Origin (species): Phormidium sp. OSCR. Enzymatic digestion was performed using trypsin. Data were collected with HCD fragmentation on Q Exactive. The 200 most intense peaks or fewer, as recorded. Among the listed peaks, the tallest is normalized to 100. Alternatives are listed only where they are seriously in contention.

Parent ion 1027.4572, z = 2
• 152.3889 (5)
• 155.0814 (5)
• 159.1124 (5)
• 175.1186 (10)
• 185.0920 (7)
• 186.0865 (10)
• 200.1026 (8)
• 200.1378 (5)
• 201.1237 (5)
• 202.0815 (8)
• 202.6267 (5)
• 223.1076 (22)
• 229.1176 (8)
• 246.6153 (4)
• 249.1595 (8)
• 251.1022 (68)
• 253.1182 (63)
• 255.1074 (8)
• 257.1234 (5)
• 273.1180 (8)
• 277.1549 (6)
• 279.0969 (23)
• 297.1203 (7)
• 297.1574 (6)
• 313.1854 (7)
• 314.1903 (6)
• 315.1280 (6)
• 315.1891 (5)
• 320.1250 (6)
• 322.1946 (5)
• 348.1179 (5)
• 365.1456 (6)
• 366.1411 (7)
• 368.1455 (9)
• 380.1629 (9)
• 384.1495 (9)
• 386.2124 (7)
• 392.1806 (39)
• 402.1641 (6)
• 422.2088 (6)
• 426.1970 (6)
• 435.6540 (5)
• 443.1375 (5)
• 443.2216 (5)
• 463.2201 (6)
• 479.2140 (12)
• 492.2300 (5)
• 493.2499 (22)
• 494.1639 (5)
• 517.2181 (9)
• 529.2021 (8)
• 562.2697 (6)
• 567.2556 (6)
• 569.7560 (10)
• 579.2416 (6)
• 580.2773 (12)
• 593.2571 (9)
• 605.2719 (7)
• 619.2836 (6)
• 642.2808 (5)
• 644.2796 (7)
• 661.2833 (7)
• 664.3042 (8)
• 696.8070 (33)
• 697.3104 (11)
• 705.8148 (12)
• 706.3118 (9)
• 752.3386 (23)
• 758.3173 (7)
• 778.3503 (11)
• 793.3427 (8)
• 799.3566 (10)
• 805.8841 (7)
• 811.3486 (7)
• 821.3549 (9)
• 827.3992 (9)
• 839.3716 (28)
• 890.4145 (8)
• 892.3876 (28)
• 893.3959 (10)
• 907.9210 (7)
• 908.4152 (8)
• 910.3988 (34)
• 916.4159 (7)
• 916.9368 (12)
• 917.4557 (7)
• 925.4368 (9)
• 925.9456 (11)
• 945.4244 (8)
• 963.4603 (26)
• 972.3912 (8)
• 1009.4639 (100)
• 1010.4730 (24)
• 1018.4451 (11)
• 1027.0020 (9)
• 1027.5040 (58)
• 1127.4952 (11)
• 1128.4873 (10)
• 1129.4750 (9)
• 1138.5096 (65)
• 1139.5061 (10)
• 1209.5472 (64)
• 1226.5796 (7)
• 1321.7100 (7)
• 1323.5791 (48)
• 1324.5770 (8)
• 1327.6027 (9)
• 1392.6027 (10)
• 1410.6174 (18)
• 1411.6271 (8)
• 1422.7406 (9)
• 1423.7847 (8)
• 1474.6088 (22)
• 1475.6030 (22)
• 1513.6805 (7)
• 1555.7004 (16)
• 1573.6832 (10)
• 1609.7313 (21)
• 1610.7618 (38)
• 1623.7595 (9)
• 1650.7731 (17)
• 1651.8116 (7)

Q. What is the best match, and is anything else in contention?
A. ANHGLSGDSAVEANSYLDYA
Match confidence: very strong
Other candidates: n/a

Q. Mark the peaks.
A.
m/z 1009.4639: b11
m/z 251.1022: int. SY
m/z 1138.5096: b12
m/z 1209.5472: b13
m/z 253.1182: y2
m/z 1323.5791: b14
m/z 392.1806: int. YLD
m/z 910.3988: b10
m/z 696.8070: b15-H2O++
m/z 839.3716: b9
m/z 892.3876: b10-H2O
m/z 1010.4730: b11 M+1
m/z 279.0969: int. DY
m/z 752.3386: b8
m/z 223.1076: int. SY-CO
m/z 1475.6030: y14 M+1
m/z 493.2499: b5
m/z 1474.6088: y14
m/z 1410.6174: b15
m/z 1555.7004: b16-H2O
m/z 580.2773: b6
m/z 479.2140: int. SYLD
m/z 705.8148: b15++
m/z 1127.4952: y10-NH3
m/z 778.3503: b16-H2O++
m/z 697.3104: b15-H2O++ M+1
m/z 1018.4451: p-H2O++
m/z 186.0865: b2
m/z 1573.6832: b16
m/z 893.3959: b10-H2O M+1
m/z 1139.5061: b12 M+1
m/z 569.7560: b12++
m/z 1392.6027: b15-H2O
m/z 380.1629: b4
m/z 821.3549: b9-H2O
m/z 368.1455: y3
m/z 706.3118: b15++ M+1
m/z 1411.6271: b15 M+1
m/z 249.1595: int. YL-CO
m/z 1324.5770: b14 M+1
m/z 202.0815: int. NS
m/z 229.1176: int. VE
m/z 273.1180: int. ANS
m/z 255.1074: int. ANS-H2O
m/z 916.4159: y8
m/z 605.2719: b13++
m/z 644.2796: y5
m/z 297.1203: int. EAN-H2O
m/z 463.2201: y4-H2O
m/z 365.1456: int. NSY
m/z 277.1549: int. YL
m/z 619.2836: b7-H2O
m/z 562.2697: b6-H2O
m/z 315.1280: int. EAN
m/z 201.1237: int. LS